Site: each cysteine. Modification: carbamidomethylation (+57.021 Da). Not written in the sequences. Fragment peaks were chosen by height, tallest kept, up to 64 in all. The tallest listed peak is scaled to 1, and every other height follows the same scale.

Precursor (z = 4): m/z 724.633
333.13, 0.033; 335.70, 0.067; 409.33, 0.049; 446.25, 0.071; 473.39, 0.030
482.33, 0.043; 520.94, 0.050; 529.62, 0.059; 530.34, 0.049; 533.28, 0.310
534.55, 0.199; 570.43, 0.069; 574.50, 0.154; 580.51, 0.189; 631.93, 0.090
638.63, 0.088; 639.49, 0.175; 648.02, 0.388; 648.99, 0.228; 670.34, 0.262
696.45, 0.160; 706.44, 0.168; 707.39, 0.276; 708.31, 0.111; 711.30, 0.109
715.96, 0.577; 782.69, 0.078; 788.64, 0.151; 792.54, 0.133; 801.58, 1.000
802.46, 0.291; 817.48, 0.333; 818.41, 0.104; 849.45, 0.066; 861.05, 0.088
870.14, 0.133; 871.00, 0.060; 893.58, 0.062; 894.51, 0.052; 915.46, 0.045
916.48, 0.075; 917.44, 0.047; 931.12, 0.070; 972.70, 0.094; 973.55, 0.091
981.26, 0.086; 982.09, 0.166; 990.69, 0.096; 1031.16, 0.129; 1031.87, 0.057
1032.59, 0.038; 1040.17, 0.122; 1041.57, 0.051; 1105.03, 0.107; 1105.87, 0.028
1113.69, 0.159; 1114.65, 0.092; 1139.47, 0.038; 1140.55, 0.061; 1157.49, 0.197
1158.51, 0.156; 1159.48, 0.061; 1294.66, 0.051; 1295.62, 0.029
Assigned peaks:
mz,ion
333.13,y3
335.70,y6++
409.33,y7++
446.25,y4
473.39,b8++
533.28,y5
580.51,y16+++
631.93,y12++
648.02,b11++
670.34,y6
696.45,y13++ or b12++
788.64,b21+++
792.54,y15-H2O++
801.58,y15++
817.48,y7 or b14++
861.05,y16-H2O++
870.14,y16++
916.48,y8
917.44,y8 iso1
931.12,b17-H2O++
990.69,b18++
1031.16,b19-H2O++
1040.17,b19++
1113.69,b20++
1140.55,b10-NH3
1157.49,b10
1158.51,b10 iso1
1294.66,b11
1295.62,b11 iso1
Call: QSSERPLFLVHPIEGSTTVFHSLASR, 0.99
Molecular formula: C129H203N37O39
Bonds covered: 10 of 25
Protein: Fatty acid synthase (FASN, P49327)

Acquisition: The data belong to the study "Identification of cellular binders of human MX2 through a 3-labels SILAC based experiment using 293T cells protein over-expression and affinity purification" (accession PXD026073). Species of origin: Homo sapiens. SILAC-labelled 293T cells transfected with tagged constructs; streptavidin affinity purification; pooled samples on SDS-PAGE, in-gel trypsin digestion; nanoLC C18 reversed phase, Orbitrap Velos Pro, data-dependent Top20 CID. Sample conditions: strain: 293T; material: cell lysate; extract: streptavidin affinity purification. The protease used was trypsin. Analysis was carried out on LTQ Orbitrap Velos. Fragment masses are of low resolution, good to about 0.5 m/z.